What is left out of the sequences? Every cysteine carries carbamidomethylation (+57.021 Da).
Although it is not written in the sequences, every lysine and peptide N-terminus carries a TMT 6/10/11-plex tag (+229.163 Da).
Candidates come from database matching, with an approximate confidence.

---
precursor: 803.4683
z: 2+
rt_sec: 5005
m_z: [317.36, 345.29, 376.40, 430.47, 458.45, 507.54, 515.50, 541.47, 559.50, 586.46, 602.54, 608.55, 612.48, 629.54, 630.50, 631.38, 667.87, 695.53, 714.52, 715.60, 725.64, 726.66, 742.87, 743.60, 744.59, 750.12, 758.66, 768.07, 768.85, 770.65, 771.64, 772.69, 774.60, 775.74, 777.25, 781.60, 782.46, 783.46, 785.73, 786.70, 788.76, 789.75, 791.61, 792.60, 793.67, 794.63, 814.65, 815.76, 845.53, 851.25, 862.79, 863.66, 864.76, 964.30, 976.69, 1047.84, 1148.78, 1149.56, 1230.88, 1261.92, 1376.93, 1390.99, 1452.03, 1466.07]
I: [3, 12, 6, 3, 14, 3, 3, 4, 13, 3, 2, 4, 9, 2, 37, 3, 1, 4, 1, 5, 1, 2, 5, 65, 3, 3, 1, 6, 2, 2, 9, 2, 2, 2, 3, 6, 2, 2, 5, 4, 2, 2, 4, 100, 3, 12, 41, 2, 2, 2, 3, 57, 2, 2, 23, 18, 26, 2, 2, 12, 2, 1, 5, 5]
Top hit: EVTALAPSTMK
Conf.: 99%
Modified residues: only the fixed ones | Chemical formula: C65[13C]8H126N14[15N]2O21S | Monoisotopic mass: 1604.9213 Da | Matched intensity: 79% | Backbone bonds with an ion: 9 of 10 | From protein: Actin, cytoplasmic 1 (Actb, Q3UBP6) | Location: 316-326 | Measured neutral mass: 1604.922 Da
Peak labels:
mz,ion
792.60,y_5
743.60,b_5
863.66,y_6
814.65,b_6
630.50,b_4
1148.78,y_9
976.69,y_7
1047.84,y_8
458.45,b_2
559.50,b_3
794.63,parent-H2O++
612.48,b_4-H2O
376.40,y_1
715.60,a_5
541.47,b_3-H2O
695.53,y_4
608.55,y_3
507.54,y_2
430.47,a_2
793.67,y_5 13C
515.50,y_8-H2O++
744.59,b_5 13C
631.38,b_4 13C
602.54,a_4
864.76,y_6 13C
774.60,y_5-H2O
815.76,b_6 13C

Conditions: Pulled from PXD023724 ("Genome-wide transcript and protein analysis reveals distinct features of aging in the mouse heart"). The sample originates from Mus musculus. Recorded for this sample: strain: Diversity Outbred; material: heart; mixed in run: 10 mice of ages 6, 12 and 18 months, both sexes. Protease for the digest: trypsin. Instrument: Orbitrap Fusion; fragmentation: CID. The fragment scans are low resolution (about ±0.5 m/z).